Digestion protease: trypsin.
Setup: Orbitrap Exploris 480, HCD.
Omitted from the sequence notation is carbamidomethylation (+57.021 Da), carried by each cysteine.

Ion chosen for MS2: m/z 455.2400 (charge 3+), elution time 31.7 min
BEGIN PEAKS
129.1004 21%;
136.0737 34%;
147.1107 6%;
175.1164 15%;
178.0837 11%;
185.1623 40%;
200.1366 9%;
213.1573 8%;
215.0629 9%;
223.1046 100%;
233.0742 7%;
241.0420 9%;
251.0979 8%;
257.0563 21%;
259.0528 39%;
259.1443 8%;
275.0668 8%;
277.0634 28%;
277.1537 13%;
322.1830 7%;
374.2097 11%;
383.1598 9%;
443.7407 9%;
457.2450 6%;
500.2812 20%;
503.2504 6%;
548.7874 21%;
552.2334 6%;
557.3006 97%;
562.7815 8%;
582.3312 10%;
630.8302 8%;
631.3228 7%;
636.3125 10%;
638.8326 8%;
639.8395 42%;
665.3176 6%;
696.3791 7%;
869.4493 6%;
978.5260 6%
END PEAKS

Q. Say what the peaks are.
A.
mz,ion
175.12,y1
374.21,y3
503.25,y4
443.74,y7++
500.28,y8++
557.30,y9++
638.83,y10++
251.10,b2
869.45,y7-NH3
548.79,y9-NH3++
223.10,a2
136.07,imm(Y)

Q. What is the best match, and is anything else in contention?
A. SYNLNRLEAQR
Match confidence: secure
Next best: n/a

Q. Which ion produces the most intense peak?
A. m/z 223.1046 is assigned as a2, that is, the first 2 residues (SY), charge 1+, minus CO.